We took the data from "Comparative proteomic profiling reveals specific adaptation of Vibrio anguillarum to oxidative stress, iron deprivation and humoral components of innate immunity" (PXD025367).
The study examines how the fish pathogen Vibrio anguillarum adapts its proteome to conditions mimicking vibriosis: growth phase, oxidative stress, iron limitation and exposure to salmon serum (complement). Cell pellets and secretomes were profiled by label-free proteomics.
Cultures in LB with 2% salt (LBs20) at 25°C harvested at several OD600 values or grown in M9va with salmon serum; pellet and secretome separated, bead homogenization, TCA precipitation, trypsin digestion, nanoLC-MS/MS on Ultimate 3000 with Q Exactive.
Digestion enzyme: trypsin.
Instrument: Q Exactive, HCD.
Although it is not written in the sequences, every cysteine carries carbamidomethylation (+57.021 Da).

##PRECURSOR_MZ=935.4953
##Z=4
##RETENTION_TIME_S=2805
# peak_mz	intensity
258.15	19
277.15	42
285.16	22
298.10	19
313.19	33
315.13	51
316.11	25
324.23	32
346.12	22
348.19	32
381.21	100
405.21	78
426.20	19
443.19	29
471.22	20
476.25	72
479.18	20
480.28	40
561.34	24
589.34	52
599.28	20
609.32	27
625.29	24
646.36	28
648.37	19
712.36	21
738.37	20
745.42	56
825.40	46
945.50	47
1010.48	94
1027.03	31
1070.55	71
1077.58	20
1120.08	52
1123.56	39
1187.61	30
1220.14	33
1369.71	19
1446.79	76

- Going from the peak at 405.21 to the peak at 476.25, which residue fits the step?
  Gap of 71.04 observed, consistent with residue mass 71.04 for alanine (A).

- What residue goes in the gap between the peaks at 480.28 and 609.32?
  The gap is 129.04, which matches glutamate (E), residue mass 129.04.

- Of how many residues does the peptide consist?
  Number of residues: 34.

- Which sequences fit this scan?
  YLQALGVQADQISIVSYGEEKPLLLGQSEEVYAK
Confidence: firm
Close rivals: none

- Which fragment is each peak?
  381.21	y3
480.28	y4
609.32	y5
738.37	y6
825.40	y7
1010.48	y9
1123.56	y10
1446.79	y13
945.50	y17 2+
1027.03	y18 2+
1070.55	y19 2+
1120.08	y20 2+
1220.14	y22 2+
277.15	b2
405.21	b3
476.25	b4
589.34	b5
646.36	b6
745.42	b7
1187.61	b11
1369.71	b13-H2O
561.34	a5
258.15	int. EK
285.16	int. GVQ
298.10	int. GEE-H2O
313.19	int. LQA
315.13	int. QAD
316.11	int. GEE
324.23	int. PLL
346.12	int. SEE
443.19	int. QADQ
479.18	int. YGEE

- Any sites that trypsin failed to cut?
  No missed cleavages.